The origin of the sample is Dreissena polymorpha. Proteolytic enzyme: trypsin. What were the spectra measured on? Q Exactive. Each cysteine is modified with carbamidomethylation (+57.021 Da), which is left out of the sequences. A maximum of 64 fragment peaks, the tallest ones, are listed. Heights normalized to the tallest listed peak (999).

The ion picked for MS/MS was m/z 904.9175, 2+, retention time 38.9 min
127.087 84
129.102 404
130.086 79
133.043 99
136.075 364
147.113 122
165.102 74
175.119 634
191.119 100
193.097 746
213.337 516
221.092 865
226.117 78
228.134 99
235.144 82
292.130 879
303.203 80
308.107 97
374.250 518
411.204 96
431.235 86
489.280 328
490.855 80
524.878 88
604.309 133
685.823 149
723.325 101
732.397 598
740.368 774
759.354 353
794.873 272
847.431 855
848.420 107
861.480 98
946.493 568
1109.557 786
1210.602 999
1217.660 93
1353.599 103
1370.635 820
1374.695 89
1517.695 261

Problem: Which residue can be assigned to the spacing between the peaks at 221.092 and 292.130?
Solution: Delta = 71.038; match: alanine (A) (residue mass 71.037).

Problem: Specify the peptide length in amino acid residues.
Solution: 15 residues.

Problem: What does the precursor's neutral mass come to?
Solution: 1807.820 Da, from (m/z − 1.00728) × 2.

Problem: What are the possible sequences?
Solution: GYAFCTYVDKDDAKR (secure, 99%)

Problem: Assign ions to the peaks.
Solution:
133.043: immonium C(cam)
136.075: immonium Y
175.119: y1
193.097: a2
221.092: b2
292.130: b3
308.107: int FC
374.250: y3
489.280: y4
604.309: y5
685.823: y11 2+
732.397: y6
759.354: y12 2+
794.873: y13 2+
847.431: y7
946.493: y8
1109.557: y9
1210.602: y10
1353.599: y11-NH3
1370.635: y11
1517.695: y12

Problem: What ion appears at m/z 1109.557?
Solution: Assignment for m/z 1109.557: y9, i.e. the last 9 residues (YVDKDDAKR), charge 1+.

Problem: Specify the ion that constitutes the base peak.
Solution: m/z 1210.602 corresponds to y10, i.e. the last 10 residues (TYVDKDDAKR), charge 1+.

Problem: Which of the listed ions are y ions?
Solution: y1, y3, y4, y5, y6, y7, y8, y9, y10, y11, y12 and y13.

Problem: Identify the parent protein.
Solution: RRM domain-containing protein (DPMN_042834, A0A9D4HZ43), residues 201 to 215.